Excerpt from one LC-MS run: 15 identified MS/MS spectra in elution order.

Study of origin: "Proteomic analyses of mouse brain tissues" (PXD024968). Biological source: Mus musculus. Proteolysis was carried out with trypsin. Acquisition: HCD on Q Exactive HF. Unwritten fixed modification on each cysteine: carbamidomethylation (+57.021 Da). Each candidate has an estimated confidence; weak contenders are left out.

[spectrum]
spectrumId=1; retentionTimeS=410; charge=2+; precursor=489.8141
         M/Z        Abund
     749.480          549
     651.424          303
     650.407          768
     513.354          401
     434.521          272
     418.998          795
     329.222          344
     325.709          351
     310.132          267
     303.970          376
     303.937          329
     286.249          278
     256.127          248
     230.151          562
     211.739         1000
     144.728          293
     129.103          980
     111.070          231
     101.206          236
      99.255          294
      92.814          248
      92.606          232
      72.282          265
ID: TKVHIRPK
Chance of being right: 90%
Close rivals: n/a
Fragment ions:
* 129.103 = y1-18
* 230.151 = b2
* 325.709 = y5(2+)
* 329.222 = b3
* 513.354 = y4
* 650.407 = y5
* 749.480 = y6

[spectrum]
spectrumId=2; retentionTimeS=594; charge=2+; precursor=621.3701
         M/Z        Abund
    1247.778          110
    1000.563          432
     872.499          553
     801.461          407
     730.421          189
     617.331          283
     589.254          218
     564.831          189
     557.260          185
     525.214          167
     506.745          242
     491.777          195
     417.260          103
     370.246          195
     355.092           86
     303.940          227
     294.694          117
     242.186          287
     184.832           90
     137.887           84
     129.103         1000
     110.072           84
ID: LKQAAIAEKNR
Chance of being right: 99%
Close rivals: n/a
Fragment ions:
* 242.186 = b2
* 370.246 = b3
* 417.260 = y3
* 491.777 = y9-18(2+)
* 564.831 = y10(2+)
* 617.331 = y5
* 730.421 = y6
* 801.461 = y7
* 872.499 = y8
* 1000.563 = y9

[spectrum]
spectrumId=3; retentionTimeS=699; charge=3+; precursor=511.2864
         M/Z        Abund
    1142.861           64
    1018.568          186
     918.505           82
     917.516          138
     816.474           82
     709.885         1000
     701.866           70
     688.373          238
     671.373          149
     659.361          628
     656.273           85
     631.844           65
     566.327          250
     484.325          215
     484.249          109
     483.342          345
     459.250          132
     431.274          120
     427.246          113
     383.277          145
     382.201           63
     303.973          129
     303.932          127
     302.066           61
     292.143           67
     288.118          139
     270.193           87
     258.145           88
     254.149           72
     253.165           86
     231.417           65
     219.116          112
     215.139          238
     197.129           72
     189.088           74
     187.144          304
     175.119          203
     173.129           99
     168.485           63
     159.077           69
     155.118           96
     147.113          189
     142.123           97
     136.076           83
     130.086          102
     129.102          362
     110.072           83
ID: ITGEITTKQEQKR
Chance of being right: 99%
Close rivals: n/a
Fragment ions:
* 159.077 = TG internal
* 175.119 = y1
* 187.144 = a2
* 197.129 = b2-18
* 215.139 = b2
* 254.149 = b3-18
* 288.118 = TGE internal
* 431.274 = y3
* 566.327 = y9(2+)
* 659.361 = y11(2+)
* 688.373 = y5
* 709.885 = y12(2+)
* 816.474 = y6
* 917.516 = y7
* 1018.568 = y8

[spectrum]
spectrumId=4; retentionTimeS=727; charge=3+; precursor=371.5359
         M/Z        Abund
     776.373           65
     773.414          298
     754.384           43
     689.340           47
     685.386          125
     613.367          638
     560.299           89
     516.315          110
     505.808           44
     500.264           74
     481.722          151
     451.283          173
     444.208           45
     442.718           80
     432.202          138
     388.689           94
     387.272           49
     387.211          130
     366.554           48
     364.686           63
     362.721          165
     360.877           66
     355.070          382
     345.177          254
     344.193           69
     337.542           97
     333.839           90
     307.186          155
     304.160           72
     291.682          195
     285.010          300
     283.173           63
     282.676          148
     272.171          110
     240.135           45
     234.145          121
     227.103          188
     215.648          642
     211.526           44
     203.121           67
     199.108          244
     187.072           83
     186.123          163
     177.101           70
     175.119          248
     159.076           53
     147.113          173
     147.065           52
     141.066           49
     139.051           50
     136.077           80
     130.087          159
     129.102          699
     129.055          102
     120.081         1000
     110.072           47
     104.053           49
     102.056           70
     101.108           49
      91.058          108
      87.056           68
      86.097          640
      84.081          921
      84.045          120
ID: LPEPSKNAEK
Chance of being right: 90%
Close rivals: n/a
Fragment ions:
* 84.045 = imm. E-18
* 84.081 = imm. K-17
* 86.097 = imm. L/I
* 87.056 = imm. N
* 101.108 = imm. K
* 102.056 = imm. E
* 129.102 = y1-18
* 130.087 = y1-17
* 147.113 = y1
* 333.839 = y9(3+)
* 387.211 = y7(2+)
* 442.718 = y8-18(2+)
* 444.208 = y4-17
* 500.264 = y9(2+)
* 773.414 = y7

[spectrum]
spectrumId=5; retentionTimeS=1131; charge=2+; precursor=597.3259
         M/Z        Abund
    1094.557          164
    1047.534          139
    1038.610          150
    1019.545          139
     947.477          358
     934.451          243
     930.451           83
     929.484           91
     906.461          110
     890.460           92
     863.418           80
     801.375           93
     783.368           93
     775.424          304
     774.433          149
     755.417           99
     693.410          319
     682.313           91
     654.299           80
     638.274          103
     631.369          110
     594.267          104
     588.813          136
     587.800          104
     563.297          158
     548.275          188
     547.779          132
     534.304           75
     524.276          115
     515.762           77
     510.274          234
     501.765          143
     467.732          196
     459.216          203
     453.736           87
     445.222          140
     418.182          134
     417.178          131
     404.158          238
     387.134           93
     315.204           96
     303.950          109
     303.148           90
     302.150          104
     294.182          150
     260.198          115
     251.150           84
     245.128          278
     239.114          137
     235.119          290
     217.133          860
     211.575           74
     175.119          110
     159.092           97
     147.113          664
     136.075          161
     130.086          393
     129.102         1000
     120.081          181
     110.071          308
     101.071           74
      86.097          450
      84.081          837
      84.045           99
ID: YRKDWNAIK
Chance of being right: 99%
Close rivals: n/a
Fragment ions:
* 84.081 = imm. K-17
* 86.097 = imm. L/I
* 129.102 = y1-18
* 130.086 = y1-17
* 136.075 = imm. Y
* 147.113 = y1
* 159.092 = imm. W
* 260.198 = y2
* 303.148 = b2-17
* 459.216 = b7-17(2+)
* 467.732 = b7(2+)
* 515.762 = b8-17(2+)
* 524.276 = b8(2+)
* 563.297 = b4
* 588.813 = parent-17(2+)
* 631.369 = y5
* 863.418 = b6
* 906.461 = a7
* 934.451 = b7
* 1019.545 = a8
* 1047.534 = b8

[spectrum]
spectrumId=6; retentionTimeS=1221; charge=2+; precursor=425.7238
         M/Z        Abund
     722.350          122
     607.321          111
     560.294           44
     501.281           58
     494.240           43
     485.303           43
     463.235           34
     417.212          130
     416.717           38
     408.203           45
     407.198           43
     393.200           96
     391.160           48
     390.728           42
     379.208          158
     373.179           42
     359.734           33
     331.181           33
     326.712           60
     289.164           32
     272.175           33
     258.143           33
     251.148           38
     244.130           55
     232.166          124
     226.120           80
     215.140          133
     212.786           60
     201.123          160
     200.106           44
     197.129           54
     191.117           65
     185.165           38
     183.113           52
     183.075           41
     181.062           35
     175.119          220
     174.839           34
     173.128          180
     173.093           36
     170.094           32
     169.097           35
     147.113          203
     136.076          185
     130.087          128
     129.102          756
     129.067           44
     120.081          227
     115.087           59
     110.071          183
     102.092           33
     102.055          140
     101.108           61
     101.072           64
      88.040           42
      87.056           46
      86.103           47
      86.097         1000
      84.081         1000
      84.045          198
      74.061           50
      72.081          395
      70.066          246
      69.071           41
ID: KDLDGFR
Chance of being right: 99%
Close rivals: n/a
Fragment ions:
* 84.081 = imm. K-17
* 86.097 = imm. L/I
* 88.040 = imm. D
* 101.108 = a1
* 120.081 = imm. F
* 175.119 = y1
* 226.120 = b2-18
* 244.130 = b2
* 379.208 = y3
* 416.717 = parent-18(2+)
* 417.212 = parent-17(2+)
* 494.240 = y4
* 607.321 = y5
* 722.350 = y6

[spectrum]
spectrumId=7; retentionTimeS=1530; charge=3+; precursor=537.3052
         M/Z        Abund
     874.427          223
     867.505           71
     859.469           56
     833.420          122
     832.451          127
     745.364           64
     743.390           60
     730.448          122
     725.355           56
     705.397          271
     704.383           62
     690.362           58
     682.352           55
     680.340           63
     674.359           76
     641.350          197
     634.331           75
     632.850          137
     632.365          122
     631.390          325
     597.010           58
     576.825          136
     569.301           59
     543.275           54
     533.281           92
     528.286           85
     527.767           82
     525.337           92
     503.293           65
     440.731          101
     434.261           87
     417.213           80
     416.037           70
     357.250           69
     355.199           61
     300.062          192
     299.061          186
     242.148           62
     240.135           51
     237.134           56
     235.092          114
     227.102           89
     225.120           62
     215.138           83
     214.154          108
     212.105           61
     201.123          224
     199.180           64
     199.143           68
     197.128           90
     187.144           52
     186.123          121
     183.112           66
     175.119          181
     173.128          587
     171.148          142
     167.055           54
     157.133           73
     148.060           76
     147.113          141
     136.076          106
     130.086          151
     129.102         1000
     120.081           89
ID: SIKELGDHVTNLRK
Chance of being right: 99%
Close rivals: n/a
Fragment ions:
* 129.102 = y1-18
* 130.086 = y1-17
* 147.113 = y1
* 173.128 = a2
* 183.112 = b2-18
* 201.123 = b2
* 434.261 = y7(2+)
* 440.731 = b8(2+)
* 576.825 = y10(2+)
* 631.390 = y5
* 641.350 = y11(2+)
* 705.397 = y12(2+)
* 730.448 = y6
* 743.390 = b7
* 867.505 = y7

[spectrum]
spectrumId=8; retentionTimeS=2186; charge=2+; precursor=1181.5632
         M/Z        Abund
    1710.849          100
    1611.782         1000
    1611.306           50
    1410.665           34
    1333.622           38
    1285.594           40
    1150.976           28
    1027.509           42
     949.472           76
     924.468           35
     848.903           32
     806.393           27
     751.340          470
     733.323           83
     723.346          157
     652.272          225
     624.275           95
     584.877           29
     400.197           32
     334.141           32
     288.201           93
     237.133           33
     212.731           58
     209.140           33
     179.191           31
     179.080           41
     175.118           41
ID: YSTYHVPTKEETSTSYAELR
Chance of being right: 90%
Close rivals: n/a
Fragment ions:
* 175.118 = y1
* 209.140 = HV-28 internal
* 237.133 = HV internal
* 288.201 = y2
* 334.141 = b3-18
* 400.197 = YHV internal
* 624.275 = a5
* 652.272 = b5
* 723.346 = a6
* 733.323 = b6-18
* 751.340 = b6
* 806.393 = y14(2+)
* 924.468 = y16(2+)
* 1027.509 = y9
* 1285.594 = y11
* 1611.782 = y14
* 1710.849 = y15

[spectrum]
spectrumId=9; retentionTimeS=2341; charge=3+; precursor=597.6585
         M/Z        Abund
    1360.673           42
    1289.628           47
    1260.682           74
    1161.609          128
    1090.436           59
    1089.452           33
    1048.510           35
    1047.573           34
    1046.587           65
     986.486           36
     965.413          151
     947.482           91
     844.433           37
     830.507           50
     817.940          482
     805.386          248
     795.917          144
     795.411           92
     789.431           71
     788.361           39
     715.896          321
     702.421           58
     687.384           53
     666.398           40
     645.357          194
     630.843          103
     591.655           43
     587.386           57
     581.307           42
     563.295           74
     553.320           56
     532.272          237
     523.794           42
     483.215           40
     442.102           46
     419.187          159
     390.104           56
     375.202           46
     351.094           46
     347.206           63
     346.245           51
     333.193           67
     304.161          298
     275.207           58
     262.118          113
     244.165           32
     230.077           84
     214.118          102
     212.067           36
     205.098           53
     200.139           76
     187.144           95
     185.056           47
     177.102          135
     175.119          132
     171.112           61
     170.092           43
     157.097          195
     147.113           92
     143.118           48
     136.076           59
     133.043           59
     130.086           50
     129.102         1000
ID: GVGFGLVDSEKDAAVAKK
Chance of being right: 99%
Close rivals: n/a
Fragment ions:
* 129.102 = a2
* 130.086 = y1-17
* 143.118 = GL-28 internal
* 147.113 = y1
* 157.097 = b2
* 171.112 = GL internal
* 177.102 = GF-28 internal
* 200.139 = AK internal
* 205.098 = GF internal
* 214.118 = b3
* 262.118 = GFG internal
* 275.207 = y2
* 346.245 = y3
* 375.202 = GFGL internal
* 523.794 = y10(2+)
* 581.307 = y11(2+)
* 587.386 = y6
* 591.655 = parent-18(3+)
* 630.843 = y12(2+)
* 687.384 = y13(2+)
* 715.896 = y14(2+)
* 789.431 = y15(2+)
* 817.940 = y16(2+)
* 830.507 = y8
* 1046.587 = y10
* 1161.609 = y11
* 1260.682 = y12

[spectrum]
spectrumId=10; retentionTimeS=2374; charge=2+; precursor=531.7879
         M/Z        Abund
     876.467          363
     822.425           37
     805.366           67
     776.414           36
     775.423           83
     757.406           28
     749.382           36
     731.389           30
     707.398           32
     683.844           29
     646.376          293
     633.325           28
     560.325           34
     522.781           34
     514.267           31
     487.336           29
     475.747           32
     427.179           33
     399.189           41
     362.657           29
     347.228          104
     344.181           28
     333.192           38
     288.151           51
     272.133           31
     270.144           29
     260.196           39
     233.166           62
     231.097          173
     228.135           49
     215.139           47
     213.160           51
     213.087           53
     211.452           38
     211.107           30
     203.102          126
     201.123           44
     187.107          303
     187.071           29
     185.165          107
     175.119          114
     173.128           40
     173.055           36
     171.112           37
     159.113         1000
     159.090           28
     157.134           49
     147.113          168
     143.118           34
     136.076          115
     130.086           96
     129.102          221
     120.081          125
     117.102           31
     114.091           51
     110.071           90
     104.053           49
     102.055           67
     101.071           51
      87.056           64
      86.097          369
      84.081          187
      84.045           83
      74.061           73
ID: SVTELGESLK
Chance of being right: 99%
Close rivals: n/a
Fragment ions:
* 74.061 = imm. T
* 84.045 = imm. E-18
* 84.081 = imm. K-17
* 86.097 = imm. L/I
* 102.055 = imm. E
* 129.102 = y1-18
* 130.086 = y1-17
* 143.118 = LG-28 internal
* 147.113 = y1
* 159.113 = a2
* 171.112 = LG internal
* 173.128 = VT-28 internal
* 187.071 = GE internal
* 187.107 = b2
* 201.123 = VT internal
* 203.102 = TE-28 internal
* 213.087 = TE-18 internal
* 231.097 = TE internal
* 260.196 = y2
* 270.144 = b3-18
* 288.151 = b3
* 344.181 = TEL internal
* 347.228 = y3
* 399.189 = b4-18
* 522.781 = parent-18(2+)
* 646.376 = y6
* 757.406 = y7-18
* 775.423 = y7
* 876.467 = y8

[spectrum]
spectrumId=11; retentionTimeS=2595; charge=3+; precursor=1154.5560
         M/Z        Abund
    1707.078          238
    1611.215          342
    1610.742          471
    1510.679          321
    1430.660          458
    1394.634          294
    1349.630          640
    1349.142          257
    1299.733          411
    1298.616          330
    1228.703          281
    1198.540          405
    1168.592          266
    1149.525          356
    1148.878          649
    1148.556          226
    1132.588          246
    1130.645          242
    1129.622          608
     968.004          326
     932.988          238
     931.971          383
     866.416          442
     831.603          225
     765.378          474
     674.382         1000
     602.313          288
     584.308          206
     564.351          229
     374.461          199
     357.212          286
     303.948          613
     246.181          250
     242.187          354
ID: LKDSGTYTCTASNEAGSSSSSAAVAVREPPSFVK
Chance of being right: 90%
Close rivals: n/a
Fragment ions:
* 242.187 = b2
* 246.181 = y2
* 357.212 = b3
* 584.308 = b6-18
* 602.313 = b6
* 674.382 = y6
* 765.378 = b7
* 866.416 = b8
* 931.971 = y19(2+)
* 1129.622 = y10
* 1148.556 = parent-18(3+)
* 1148.878 = parent-17(3+)
* 1198.540 = b11
* 1228.703 = y11
* 1298.616 = y26(2+)
* 1299.733 = y12
* 1349.142 = y27(2+)
* 1394.634 = b28(2+)
* 1430.660 = y28(2+)
* 1610.742 = y32(2+)

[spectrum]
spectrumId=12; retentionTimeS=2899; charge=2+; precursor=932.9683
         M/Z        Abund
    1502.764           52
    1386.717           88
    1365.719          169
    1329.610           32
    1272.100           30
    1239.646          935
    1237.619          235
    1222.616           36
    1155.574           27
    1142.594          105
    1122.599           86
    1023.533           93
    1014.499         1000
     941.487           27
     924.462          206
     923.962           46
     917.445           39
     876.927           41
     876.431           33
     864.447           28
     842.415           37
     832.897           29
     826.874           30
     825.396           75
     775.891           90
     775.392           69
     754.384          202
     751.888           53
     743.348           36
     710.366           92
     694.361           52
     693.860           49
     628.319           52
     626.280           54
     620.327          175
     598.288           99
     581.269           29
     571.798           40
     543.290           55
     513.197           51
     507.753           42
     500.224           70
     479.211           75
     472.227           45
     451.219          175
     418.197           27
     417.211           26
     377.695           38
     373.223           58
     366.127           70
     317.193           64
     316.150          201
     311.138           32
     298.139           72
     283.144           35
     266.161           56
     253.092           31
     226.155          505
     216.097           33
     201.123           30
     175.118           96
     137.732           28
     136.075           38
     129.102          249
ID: NTFHKDVVVDLVCYR
Chance of being right: 99%
Close rivals: n/a
Fragment ions:
* 136.075 = imm. Y
* 175.118 = y1
* 216.097 = b2
* 472.227 = a4
* 500.224 = b4
* 628.319 = b5
* 710.366 = y5
* 743.348 = b6
* 751.888 = y12(2+)
* 825.396 = y6
* 842.415 = b7
* 923.962 = parent-18(2+)
* 924.462 = y7
* 941.487 = b8
* 1023.533 = y8
* 1122.599 = y9
* 1155.574 = b10
* 1237.619 = y10
* 1365.719 = y11
* 1502.764 = y12
Looks chimeric with: LSDYFPKPYPNPEAAR, charge 2, m/z 932.97; its peaks: b2 201.123, b3 316.150, y3 317.193, b4 479.211, y5 543.290, b5 626.280, y7 754.384, y8 917.445, y9 1014.499, y10 1142.594, y11 1239.646, y12 1386.717

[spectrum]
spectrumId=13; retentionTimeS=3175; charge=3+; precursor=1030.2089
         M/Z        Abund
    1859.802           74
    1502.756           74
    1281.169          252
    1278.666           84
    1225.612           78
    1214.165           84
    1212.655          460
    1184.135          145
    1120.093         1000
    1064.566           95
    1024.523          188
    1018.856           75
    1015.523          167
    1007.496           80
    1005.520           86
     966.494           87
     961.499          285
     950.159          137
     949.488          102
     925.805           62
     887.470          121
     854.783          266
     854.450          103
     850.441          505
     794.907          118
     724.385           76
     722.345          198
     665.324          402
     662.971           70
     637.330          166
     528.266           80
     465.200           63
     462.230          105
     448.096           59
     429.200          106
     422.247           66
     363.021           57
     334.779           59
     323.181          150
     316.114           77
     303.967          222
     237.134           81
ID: LEADVHGKPLPTIEWLRGDKEIEESAR
Chance of being right: 90%
Close rivals: n/a
Fragment ions:
* 237.134 = VH internal
* 316.114 = EAD internal
* 323.181 = HGK internal
* 429.200 = b4
* 462.230 = y4
* 528.266 = b5
* 637.330 = a6
* 665.324 = b6
* 722.345 = b7
* 794.907 = y13(2+)
* 850.441 = b8
* 961.499 = y8
* 966.494 = y16(2+)
* 1024.523 = parent-17(3+)
* 1064.566 = b19(2+)
* 1120.093 = y19(2+)
* 1184.135 = y20(2+)
* 1212.655 = y21(2+)
* 1281.169 = y22(2+)

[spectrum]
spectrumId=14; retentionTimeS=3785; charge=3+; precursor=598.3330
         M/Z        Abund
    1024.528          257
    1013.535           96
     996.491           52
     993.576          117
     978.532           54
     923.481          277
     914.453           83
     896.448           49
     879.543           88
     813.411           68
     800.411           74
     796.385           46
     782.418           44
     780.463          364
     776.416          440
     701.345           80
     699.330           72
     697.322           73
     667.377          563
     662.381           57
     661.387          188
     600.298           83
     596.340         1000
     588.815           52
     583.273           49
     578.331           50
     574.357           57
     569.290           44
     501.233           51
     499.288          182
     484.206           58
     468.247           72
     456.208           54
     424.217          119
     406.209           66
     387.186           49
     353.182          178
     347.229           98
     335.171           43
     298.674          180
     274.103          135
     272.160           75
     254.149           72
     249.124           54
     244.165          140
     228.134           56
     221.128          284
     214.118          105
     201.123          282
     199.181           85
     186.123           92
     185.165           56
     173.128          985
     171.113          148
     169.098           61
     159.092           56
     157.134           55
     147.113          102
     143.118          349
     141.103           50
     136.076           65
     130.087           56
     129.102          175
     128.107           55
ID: SISGEINVNVIAPPSAPK
Chance of being right: 99%
Close rivals: n/a
Fragment ions:
* 129.102 = y1-18
* 130.087 = y1-17
* 141.103 = AP-28 internal
* 147.113 = y1
* 169.098 = AP internal
* 173.128 = a2
* 186.123 = NV-28 internal
* 201.123 = b2
* 214.118 = NV internal
* 228.134 = IN internal
* 244.165 = y2
* 274.103 = SGE internal
* 298.674 = y6(2+)
* 353.182 = APPS internal
* 387.186 = ISGE internal
* 456.208 = b5-18
* 499.288 = y5
* 569.290 = b6-18
* 578.331 = y6-18
* 596.340 = y6
* 667.377 = y7
* 701.345 = b7
* 780.463 = y8
* 800.411 = b8
* 896.448 = b9-18
* 914.453 = b9
* 993.576 = y10
* 996.491 = b10-17
* 1013.535 = b10

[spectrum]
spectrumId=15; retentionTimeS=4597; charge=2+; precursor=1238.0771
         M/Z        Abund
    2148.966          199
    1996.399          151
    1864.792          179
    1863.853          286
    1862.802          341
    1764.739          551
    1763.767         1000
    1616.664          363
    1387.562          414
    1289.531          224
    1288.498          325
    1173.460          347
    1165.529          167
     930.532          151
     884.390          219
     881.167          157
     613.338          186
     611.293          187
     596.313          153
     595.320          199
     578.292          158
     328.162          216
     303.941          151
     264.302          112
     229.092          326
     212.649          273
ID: NNVATLVFTQVDSSDSGEYICR
Chance of being right: 90%
Close rivals: n/a
Fragment ions:
* 229.092 = b2
* 328.162 = b3
* 595.320 = b6-18
* 596.313 = b6-17
* 611.293 = y4
* 613.338 = b6
* 884.390 = y7
* 1173.460 = y10
* 1288.498 = y11
* 1387.562 = y12
* 1616.664 = y14
* 1763.767 = y15
* 1862.802 = y16